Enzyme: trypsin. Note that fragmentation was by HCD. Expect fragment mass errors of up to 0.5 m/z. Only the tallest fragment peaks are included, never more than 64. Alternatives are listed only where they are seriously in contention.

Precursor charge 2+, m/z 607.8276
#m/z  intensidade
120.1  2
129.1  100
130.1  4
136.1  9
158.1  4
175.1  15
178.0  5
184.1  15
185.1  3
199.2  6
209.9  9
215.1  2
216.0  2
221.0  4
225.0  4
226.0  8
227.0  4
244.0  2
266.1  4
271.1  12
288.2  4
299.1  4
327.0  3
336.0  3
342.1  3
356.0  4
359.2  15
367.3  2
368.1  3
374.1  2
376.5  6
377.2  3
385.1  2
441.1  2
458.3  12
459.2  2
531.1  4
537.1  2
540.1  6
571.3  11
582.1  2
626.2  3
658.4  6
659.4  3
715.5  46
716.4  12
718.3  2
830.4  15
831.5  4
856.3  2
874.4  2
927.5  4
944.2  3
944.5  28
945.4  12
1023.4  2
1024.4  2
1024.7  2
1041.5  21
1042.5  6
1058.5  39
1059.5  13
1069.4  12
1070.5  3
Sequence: (cam)-VNNDGSLVALR
Match confidence: 85%
Alternative assignments: another sequence or form (15%)
Mods: carbamidomethylation on the N-terminus
Theoretical neutral mass: 1213.6415 Da
Precursor error: -0.7 ppm
Intensity explained: 72%
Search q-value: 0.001
Stretches of unproven order: none
Peak annotations: y1 175.1, y2 288.2, y3 359.2, y4 458.3, y5 571.3, y6 658.4, y7 715.5, y8 830.4, y9 944.5, y10 1058.5, b2 271.1, b3 385.1, b8 856.3, y1-NH3 158.1, y3-NH3 342.1, y10-NH3 1041.5, b3-NH3 368.1, b5-NH3 540.1, b6-H2O 626.2, b10-NH3 1023.4, a1 129.1, y4 isotope 459.2, y6 isotope 659.4, y7 isotope 716.4, y8 isotope 831.5, y9 isotope 945.4, y10-NH3 isotope 1042.5, y10 isotope 1059.5